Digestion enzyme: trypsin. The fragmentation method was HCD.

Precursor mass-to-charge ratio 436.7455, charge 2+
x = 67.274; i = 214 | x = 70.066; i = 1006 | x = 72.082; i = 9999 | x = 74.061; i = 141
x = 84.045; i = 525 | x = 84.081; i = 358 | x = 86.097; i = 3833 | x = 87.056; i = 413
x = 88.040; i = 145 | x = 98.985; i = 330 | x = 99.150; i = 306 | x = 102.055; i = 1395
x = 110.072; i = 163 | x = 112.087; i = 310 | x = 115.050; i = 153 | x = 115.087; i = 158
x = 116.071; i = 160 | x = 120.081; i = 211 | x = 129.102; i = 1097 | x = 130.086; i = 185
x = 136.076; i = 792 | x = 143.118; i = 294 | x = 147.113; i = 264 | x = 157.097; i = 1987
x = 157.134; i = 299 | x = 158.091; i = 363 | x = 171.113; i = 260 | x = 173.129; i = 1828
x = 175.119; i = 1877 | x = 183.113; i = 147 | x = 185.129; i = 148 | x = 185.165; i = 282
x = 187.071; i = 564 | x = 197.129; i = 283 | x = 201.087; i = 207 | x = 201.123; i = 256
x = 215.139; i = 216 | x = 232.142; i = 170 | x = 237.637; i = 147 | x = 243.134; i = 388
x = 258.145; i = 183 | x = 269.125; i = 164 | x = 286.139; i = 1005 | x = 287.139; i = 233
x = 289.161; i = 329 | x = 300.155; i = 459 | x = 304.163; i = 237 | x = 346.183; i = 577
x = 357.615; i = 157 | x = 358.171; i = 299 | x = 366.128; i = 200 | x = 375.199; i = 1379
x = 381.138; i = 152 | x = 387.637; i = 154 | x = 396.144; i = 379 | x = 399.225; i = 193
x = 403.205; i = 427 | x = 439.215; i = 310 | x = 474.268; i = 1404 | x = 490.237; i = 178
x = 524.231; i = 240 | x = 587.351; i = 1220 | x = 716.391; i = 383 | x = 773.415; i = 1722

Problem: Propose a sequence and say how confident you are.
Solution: VGELVAER (0.99)

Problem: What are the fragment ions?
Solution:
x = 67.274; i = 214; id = ? | x = 70.066; i = 1006; id = ? | x = 72.082; i = 9999; id = V immonium | x = 74.061; i = 141; id = ?
x = 84.045; i = 525; id = E-H2O immonium | x = 84.081; i = 358; id = ? | x = 86.097; i = 3833; id = L/I immonium | x = 87.056; i = 413; id = ?
x = 88.040; i = 145; id = ? | x = 98.985; i = 330; id = ? | x = 99.150; i = 306; id = ? | x = 102.055; i = 1395; id = E immonium
x = 110.072; i = 163; id = ? | x = 112.087; i = 310; id = R-NH3 immonium | x = 115.050; i = 153; id = ? | x = 115.087; i = 158; id = ?
x = 116.071; i = 160; id = ? | x = 120.081; i = 211; id = ? | x = 129.102; i = 1097; id = a(2) | x = 130.086; i = 185; id = ?
x = 136.076; i = 792; id = ? | x = 143.118; i = 294; id = int. VA-CO | x = 147.113; i = 264; id = ? | x = 157.097; i = 1987; id = b(2)
x = 157.134; i = 299; id = ? | x = 158.091; i = 363; id = y(1)-NH3 | x = 171.113; i = 260; id = int. VA | x = 173.129; i = 1828; id = ?
x = 175.119; i = 1877; id = y(1) | x = 183.113; i = 147; id = ? | x = 185.129; i = 148; id = ? | x = 185.165; i = 282; id = ?
x = 187.071; i = 564; id = int. GE | x = 197.129; i = 283; id = ? | x = 201.087; i = 207; id = int. AE | x = 201.123; i = 256; id = ?
x = 215.139; i = 216; id = int. EL-CO | x = 232.142; i = 170; id = ? | x = 237.637; i = 147; id = y(4)++ | x = 243.134; i = 388; id = int. EL
x = 258.145; i = 183; id = a(3) | x = 269.125; i = 164; id = ? | x = 286.139; i = 1005; id = b(3) | x = 287.139; i = 233; id = ?
x = 289.161; i = 329; id = ? | x = 300.155; i = 459; id = int. GEL | x = 304.163; i = 237; id = y(2) | x = 346.183; i = 577; id = ?
x = 357.615; i = 157; id = ? | x = 358.171; i = 299; id = y(3)-NH3 | x = 366.128; i = 200; id = ? | x = 375.199; i = 1379; id = y(3)
x = 381.138; i = 152; id = ? | x = 387.637; i = 154; id = ? | x = 396.144; i = 379; id = ? | x = 399.225; i = 193; id = b(4)
x = 403.205; i = 427; id = ? | x = 439.215; i = 310; id = ? | x = 474.268; i = 1404; id = y(4) | x = 490.237; i = 178; id = ?
x = 524.231; i = 240; id = ? | x = 587.351; i = 1220; id = y(5) | x = 716.391; i = 383; id = y(6) | x = 773.415; i = 1722; id = y(7)